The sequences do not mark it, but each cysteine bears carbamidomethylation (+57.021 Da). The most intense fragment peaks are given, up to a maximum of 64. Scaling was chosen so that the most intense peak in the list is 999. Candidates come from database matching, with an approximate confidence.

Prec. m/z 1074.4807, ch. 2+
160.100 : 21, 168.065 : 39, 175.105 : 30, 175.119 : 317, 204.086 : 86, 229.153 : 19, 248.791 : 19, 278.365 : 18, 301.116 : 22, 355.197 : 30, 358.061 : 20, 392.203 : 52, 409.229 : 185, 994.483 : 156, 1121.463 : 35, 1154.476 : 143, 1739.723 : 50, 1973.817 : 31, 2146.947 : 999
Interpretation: ATTVTGTPCQDWAAQEPHR with a sodium ion in place of a proton (+21.982 Da); the site is not settled
Chance of being right: 40%
Alternatives: something unlisted (60%)
Annotated peaks: 175.119 -> y(1); 409.229 -> y(3); 994.483 -> y(8); 1154.476 -> b(11); 1739.723 -> b(16); 1973.817 -> b(18); 392.203 -> y(3)-NH3; 355.197 -> b(4)-H2O

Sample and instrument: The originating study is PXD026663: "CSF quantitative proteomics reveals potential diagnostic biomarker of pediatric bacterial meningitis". Organism(s): Homo sapiens. Sample conditions: material: cerebrospinal fluid. Digestion enzyme: trypsin. Which instrument? Q Exactive. Fragments with a clear isotope pattern were recalculated as singly charged ions.